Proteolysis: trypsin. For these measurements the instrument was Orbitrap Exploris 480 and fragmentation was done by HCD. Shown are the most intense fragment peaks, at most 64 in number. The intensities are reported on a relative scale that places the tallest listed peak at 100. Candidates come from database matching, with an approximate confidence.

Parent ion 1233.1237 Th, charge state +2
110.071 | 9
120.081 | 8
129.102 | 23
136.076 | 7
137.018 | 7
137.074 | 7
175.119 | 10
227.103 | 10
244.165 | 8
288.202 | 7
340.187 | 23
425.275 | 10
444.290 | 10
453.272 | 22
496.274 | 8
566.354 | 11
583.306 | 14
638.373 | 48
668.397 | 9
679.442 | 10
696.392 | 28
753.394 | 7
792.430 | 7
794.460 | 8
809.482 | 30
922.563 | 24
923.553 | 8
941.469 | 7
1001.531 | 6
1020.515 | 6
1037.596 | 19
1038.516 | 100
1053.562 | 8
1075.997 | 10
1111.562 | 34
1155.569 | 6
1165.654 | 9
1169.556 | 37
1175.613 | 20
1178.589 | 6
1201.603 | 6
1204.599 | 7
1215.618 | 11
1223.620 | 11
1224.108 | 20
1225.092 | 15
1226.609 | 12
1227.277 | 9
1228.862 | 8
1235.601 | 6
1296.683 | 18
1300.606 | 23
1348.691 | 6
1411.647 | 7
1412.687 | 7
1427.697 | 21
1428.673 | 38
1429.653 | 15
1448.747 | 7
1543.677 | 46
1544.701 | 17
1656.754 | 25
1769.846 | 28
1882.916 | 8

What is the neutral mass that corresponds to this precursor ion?
Using (m/z − 1.00728) × 2, the mass is 2464.233 Da.

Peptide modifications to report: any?
Modifications to report: none.

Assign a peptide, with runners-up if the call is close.
DKPELILLDQMMPGMDGHGVLR (confident)

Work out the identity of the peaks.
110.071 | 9 imm(H)
120.081 | 8 ?
129.102 | 23 ?
136.076 | 7 ?
137.018 | 7 ?
137.074 | 7 ?
175.119 | 10 y1+
227.103 | 10 b2-NH3+
244.165 | 8 ?
288.202 | 7 y2+
340.187 | 23 internal-PEL
425.275 | 10 ?
444.290 | 10 y4+
453.272 | 22 internal-PELI
496.274 | 8 ?
566.354 | 11 internal-PELIL
583.306 | 14 b5+
638.373 | 48 y6+
668.397 | 9 a6+
679.442 | 10 internal-PELILL
696.392 | 28 b6+
753.394 | 7 y7+
792.430 | 7 ?
794.460 | 8 ?
809.482 | 30 b7+
922.563 | 24 b8+
923.553 | 8 ?
941.469 | 7 y9+
1001.531 | 6 ?
1020.515 | 6 y10-H2O+
1037.596 | 19 b9+
1038.516 | 100 y10+
1053.562 | 8 ?
1075.997 | 10 ?
1111.562 | 34 y20++
1155.569 | 6 ?
1165.654 | 9 b10+
1169.556 | 37 y11+
1175.613 | 20 y21++
1178.589 | 6 ?
1201.603 | 6 ?
1204.599 | 7 ?
1215.618 | 11 ?
1223.620 | 11 ?
1224.108 | 20 prec-H2O++
1225.092 | 15 ?
1226.609 | 12 ?
1227.277 | 9 ?
1228.862 | 8 ?
1235.601 | 6 ?
1296.683 | 18 b11+
1300.606 | 23 y12+
1348.691 | 6 ?
1411.647 | 7 y13-NH3+
1412.687 | 7 ?
1427.697 | 21 ?
1428.673 | 38 y13+
1429.653 | 15 ?
1448.747 | 7 ?
1543.677 | 46 y14+
1544.701 | 17 ?
1656.754 | 25 y15+
1769.846 | 28 y16+
1882.916 | 8 y17+